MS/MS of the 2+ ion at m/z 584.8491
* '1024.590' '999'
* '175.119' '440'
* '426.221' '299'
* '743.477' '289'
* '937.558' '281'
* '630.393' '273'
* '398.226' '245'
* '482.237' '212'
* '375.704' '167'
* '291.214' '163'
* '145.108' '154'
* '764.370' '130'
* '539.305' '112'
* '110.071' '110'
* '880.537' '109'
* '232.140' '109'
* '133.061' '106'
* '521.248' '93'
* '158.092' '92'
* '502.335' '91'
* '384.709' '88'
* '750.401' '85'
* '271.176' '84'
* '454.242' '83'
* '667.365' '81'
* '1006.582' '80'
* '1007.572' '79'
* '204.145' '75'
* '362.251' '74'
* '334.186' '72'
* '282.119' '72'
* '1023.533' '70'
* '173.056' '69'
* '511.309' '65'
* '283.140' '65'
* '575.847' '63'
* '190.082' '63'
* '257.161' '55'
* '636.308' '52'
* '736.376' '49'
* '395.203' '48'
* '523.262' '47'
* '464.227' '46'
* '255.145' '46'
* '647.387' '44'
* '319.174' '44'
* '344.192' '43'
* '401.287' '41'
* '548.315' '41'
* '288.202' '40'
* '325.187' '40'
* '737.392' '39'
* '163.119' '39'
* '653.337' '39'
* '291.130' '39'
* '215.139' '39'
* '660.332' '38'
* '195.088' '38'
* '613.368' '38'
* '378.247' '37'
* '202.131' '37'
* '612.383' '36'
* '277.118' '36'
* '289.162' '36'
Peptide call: (itraq4)-SGHIQTLLR - 99%
PTMs: an iTRAQ 4-plex tag on the N-terminus
Elemental formula: C48[13C]3H89N16[15N]O14
Calculated mass: 1167.6846 Da
Precursor error: -0.8 ppm
Matched intensity: 53%
Cleavages seen: 8 of 8
Order taken from the database: none
Ion assignments: 175.119 y1; 426.221 b3; 743.477 y6; 937.558 y8; 630.393 y5; 398.226 a3; 375.704 b6-H2O++; 145.108 intact tag; 539.305 b4; 110.071 imm. H; 880.537 y7; 232.140 b1; 158.092 y1-NH3; 502.335 y4; 384.709 b6++; 750.401 b6-H2O; 271.176 y2-NH3; 667.365 b5; 204.145 a1; 334.186 b5++; 511.309 a4; 575.847 prec-H2O++; 401.287 y3; 288.202 y2; 215.139 int TL; 195.088 int GH; 613.368 y5-NH3; 612.383 y5-H2O; 289.162 b2

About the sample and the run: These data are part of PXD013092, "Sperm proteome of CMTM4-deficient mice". Organism of origin: Mus musculus. The sample: material: sperm; itraq mix: Cmtm4 knockout and wild type. Proteins were digested with trypsin. The data come from Q Exactive.